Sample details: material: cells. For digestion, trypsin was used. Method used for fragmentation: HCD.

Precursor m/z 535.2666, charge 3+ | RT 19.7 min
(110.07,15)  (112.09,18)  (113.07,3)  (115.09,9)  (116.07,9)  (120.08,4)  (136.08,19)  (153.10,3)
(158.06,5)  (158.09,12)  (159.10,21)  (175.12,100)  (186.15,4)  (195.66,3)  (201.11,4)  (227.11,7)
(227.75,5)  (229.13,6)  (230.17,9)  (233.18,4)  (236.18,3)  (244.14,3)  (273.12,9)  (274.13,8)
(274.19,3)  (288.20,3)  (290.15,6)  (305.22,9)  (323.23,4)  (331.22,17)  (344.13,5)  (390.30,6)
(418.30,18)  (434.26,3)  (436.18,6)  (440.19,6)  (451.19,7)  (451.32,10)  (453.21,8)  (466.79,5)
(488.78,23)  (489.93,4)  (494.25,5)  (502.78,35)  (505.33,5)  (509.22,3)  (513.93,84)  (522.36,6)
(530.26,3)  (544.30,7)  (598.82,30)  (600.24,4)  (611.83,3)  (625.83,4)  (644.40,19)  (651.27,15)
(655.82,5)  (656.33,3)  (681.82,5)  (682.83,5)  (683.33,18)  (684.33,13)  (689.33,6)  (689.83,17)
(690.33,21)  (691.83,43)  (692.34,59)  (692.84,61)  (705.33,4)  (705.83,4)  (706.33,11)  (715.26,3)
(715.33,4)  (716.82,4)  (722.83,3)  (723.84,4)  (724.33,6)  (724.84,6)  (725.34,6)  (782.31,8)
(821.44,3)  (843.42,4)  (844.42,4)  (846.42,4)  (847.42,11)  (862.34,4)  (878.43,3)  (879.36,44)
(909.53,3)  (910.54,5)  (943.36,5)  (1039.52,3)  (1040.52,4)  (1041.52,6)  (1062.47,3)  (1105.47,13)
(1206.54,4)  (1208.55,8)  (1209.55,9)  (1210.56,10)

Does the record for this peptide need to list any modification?
Reportable modification: yes; a TMTpro tag on the N-terminus and oxidation on M7.

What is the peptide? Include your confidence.
- [TMTpro]-ISRPMDM[Oxidation]YDR, 0.99

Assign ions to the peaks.
- y1, 175.12
- y2, 290.15
- y3, 453.21
- y4, 600.24
- y5, 715.26
- y7, 943.36
- b1, 418.30
- b2, 505.33
- b3(2+), 331.22
- b6(2+), 502.78
- y1-NH3, 158.09
- y2-NH3, 273.12
- y3-NH3, 436.18
- y5-CH4SO, 651.27
- y6-CH4SO, 782.31
- y7-CH4SO, 879.36
- b3-NH3, 644.40
- b9-H2O(2+), 706.33
- a1, 390.30
- precursor-CH4SO(3+), 513.93
- internal PMD, 344.13
- imm(R-NH3), 112.09
- imm(Y), 136.08
- intact tag, 305.22

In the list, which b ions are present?
b1, b2, b3 and b6.

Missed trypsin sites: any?
There are none.

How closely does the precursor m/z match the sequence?
Calc. m/z 535.2679, error -2.4 ppm.

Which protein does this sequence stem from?
YLP motif-containing protein 1 (YLPM1, P49750), residues 1293 to 1302.